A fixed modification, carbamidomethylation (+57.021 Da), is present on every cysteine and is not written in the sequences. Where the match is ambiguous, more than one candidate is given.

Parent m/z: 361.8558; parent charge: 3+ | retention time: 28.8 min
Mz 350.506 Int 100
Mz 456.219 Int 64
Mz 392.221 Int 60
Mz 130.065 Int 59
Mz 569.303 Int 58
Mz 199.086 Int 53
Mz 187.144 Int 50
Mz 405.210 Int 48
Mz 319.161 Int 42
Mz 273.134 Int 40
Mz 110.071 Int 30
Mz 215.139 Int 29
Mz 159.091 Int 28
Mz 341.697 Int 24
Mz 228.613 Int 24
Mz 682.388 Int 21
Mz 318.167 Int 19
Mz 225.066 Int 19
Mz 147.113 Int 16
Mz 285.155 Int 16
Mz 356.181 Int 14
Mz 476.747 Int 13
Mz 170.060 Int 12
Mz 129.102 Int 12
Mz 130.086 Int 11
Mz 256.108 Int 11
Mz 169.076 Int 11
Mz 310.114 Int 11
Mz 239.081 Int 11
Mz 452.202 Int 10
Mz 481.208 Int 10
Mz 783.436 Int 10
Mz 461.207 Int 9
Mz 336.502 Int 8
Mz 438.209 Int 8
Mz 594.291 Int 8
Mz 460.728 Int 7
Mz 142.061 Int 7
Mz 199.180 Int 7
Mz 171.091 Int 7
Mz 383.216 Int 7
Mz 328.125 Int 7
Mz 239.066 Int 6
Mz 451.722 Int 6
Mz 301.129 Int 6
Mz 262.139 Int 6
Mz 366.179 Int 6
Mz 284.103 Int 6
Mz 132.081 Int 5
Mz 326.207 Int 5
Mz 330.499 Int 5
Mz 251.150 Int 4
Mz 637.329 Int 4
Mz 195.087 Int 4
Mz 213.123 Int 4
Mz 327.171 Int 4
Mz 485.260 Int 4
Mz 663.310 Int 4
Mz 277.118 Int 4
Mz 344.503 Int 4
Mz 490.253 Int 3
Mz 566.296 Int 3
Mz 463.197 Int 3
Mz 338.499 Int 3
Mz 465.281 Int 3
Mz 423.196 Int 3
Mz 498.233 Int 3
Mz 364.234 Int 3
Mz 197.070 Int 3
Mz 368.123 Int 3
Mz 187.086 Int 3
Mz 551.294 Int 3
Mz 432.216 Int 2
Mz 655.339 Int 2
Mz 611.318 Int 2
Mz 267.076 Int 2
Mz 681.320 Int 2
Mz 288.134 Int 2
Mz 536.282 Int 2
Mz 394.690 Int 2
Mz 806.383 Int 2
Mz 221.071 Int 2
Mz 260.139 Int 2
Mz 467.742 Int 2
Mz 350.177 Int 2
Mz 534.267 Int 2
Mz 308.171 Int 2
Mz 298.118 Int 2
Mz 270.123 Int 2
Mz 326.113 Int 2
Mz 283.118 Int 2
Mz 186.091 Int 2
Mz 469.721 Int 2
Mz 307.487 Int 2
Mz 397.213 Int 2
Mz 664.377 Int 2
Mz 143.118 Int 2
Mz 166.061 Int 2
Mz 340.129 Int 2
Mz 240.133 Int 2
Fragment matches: [(147.113, "y1"), (262.139, "y2"), (319.161, "y3"), (456.219, "y4"), (228.613, "y4++"), (569.303, "y5"), (285.155, "y5++"), (682.388, "y6"), (341.697, "y6++"), (783.436, "y7"), (392.221, "y7++"), (485.260, "y8++"), (301.129, "b2"), (129.102, "y1-H2O"), (130.086, "y1-NH3"), (438.209, "y4-H2O"), (551.294, "y5-H2O"), (664.377, "y6-H2O"), (383.216, "y7-H2O++"), (476.747, "y8-NH3++"), (283.118, "b2-H2O"), (284.103, "b2-NH3"), (498.233, "b4-NH3"), (611.318, "b5-NH3"), (273.134, "a2"), (356.181, "prec-NH3+++"), (187.144, "internal TL-CO"), (195.087, "internal HG"), (215.139, "internal TL"), (251.150, "internal IH"), (260.139, "internal WT-CO"), (270.123, "internal WT-H2O"), (288.134, "internal WT"), (308.171, "internal IHG"), (310.114, "internal HGD"), (364.234, "internal LIH"), (423.196, "internal IHGD"), (465.281, "internal TLIH"), (110.071, "Imm-H"), (159.091, "Imm-W")]
Proposed peptides: {"NWTLIHGDK": "almost certain"}
Molecular formula: C49H74N14O14
Monoisotopic mass: 1082.5509 Da
Intensity explained: 54%
Bonds covered: 8 of 8
Protein: Cytosolic 10-formyltetrahydrofolate dehydrogenase (ALDH1L1, O75891)
Position in protein: 120-128
Protein's organism: Homo sapiens
Neutral mass: 1082.546 Da
Order taken from the database: none

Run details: The specimen is from Homo sapiens. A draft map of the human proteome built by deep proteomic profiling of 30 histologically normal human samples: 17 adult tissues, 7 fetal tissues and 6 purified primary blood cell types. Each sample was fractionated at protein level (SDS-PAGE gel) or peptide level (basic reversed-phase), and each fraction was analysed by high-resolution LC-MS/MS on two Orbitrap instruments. Sample details: clinical group: histologically normal; time: adult; material: liver; extract: basic reversed-phase peptide fractionation; method: basic reversed-phase fractionation, LTQ Orbitrap Velos; fraction: 13. Fragmented by HCD.